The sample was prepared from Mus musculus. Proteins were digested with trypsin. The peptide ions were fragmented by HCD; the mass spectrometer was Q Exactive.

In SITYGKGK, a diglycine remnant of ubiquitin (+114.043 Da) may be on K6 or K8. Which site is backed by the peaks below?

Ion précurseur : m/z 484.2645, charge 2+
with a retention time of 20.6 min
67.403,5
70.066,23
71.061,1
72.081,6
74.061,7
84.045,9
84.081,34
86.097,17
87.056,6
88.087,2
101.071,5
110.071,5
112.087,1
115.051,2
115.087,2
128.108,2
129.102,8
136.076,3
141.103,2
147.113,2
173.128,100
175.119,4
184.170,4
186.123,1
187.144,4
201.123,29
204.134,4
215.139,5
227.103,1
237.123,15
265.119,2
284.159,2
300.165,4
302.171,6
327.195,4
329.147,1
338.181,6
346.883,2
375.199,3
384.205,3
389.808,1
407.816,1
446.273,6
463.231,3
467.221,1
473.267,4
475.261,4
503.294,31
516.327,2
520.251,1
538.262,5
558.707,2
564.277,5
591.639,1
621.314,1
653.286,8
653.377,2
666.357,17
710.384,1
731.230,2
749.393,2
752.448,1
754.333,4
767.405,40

Ion(s) y1 at 147.113 and y2 at 204.134: match for K6, no match for K8. Site assignment: K6 (SITYGK[GG]GK).

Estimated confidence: confident
What each peak is: 74.06: immonium T | 84.08: immonium K-NH3 | 86.10: immonium L/I | 129.10: y1-H2O | 136.08: immonium Y | 147.11: y1 | 173.13: a2 | 186.12: y2-H2O | 187.14: internal-IT-CO | 201.12: b2 | 204.13: y2 | 215.14: internal-IT | 237.12: internal-TY-CO | 265.12: internal-TY | 284.16: b3-H2O | 300.17: internal-GK[GG] | 302.17: b3 | 375.20: y6-H2O++ | 384.21: y6++ | 446.27: y3 | 463.23: internal-YGK[GG] | 475.26: prec-H2O++ | 503.29: y4 | 520.25: internal-YGK[GG]G | 564.28: internal-TYGK[GG] | 666.36: y5 | 749.39: y6-H2O | 767.41: y6